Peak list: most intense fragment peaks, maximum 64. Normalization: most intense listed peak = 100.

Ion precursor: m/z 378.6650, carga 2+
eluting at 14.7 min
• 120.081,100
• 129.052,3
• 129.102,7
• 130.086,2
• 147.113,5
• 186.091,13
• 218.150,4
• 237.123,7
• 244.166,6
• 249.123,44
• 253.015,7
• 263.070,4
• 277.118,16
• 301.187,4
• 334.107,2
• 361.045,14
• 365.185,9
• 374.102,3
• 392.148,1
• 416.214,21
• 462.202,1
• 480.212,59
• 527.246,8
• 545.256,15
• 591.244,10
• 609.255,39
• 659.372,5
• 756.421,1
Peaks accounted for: 147.113 y1, 218.150 y2, 365.185 y3, 480.212 y4, 609.255 y5, 277.118 b2, 392.148 b3, 129.102 y1-H2O, 130.086 y1-NH3, 301.187 y3-CH4SO, 416.214 y4-CH4SO, 462.202 y4-H2O, 545.256 y5-CH4SO, 591.244 y5-H2O, 249.123 a2, 263.070 internal DM[+15.9949], 334.107 internal DM[+15.9949]A, 120.081 imm. F
Potential peptides:
- FEDM[+15.9949]AK, almost certain
Intensity explained: 84% | Residues the ladder does not order: none

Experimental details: The origin of the sample is Homo sapiens. The protease here was trypsin. Precursors were fragmented using HCD.